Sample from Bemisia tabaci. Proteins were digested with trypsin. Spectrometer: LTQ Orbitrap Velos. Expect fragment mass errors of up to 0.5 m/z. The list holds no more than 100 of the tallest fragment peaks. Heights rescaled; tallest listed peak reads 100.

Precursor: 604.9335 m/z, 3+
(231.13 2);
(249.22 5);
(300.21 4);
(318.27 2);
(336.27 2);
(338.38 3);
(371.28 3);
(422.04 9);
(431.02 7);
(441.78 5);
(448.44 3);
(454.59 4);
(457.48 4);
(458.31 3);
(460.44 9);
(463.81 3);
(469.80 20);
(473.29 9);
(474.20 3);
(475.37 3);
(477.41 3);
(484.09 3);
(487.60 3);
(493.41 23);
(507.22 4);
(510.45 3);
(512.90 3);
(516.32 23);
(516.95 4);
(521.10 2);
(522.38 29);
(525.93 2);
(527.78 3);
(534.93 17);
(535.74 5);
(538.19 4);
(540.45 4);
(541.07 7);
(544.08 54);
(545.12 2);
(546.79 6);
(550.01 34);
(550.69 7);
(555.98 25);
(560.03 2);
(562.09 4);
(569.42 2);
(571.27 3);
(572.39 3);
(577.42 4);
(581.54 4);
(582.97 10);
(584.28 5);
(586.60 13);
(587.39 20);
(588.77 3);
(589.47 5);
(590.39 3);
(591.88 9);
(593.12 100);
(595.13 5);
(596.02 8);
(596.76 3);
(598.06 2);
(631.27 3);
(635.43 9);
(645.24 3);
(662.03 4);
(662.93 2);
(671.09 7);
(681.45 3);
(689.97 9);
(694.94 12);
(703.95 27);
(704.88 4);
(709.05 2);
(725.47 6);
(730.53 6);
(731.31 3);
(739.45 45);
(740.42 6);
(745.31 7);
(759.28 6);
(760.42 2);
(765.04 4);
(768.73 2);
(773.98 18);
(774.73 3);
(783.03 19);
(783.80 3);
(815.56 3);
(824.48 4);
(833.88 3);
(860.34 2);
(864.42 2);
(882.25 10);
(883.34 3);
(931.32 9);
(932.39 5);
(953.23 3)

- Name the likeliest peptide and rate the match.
  RNSDATNTAHNSHASTE [firm, 99%]

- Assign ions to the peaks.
  631.27 -> y6, 745.31 -> y7 +N, 882.25 -> y8 +H, 953.23 -> y9 +A, 473.29 -> b4, 645.24 -> b6 +AT, 759.28 -> b7 +N, 860.34 -> b8 +T, 931.32 -> b9 +A, 534.93 -> b10++ +H, 591.88 -> b11++ +N, 703.95 -> b13++ +SH, 469.80 -> b13+++, 739.45 -> b14++ +A, 493.41 -> b14+++, 783.03 -> b15++ +S, 522.38 -> b15+++, 555.98 -> b16+++ +T, 694.94 -> b13-H2O++, 773.98 -> b15-H2O++, 550.01 -> b16-H2O+++, 422.04 -> b8-NH3++ or b8-H2O++, 544.08 -> y5 or b5, 635.43 -> y12++ or b12++, 474.20 -> b4 M+1, 760.42 -> b7 M+1, 883.34 -> y8 M+1, 932.39 -> b9 M+1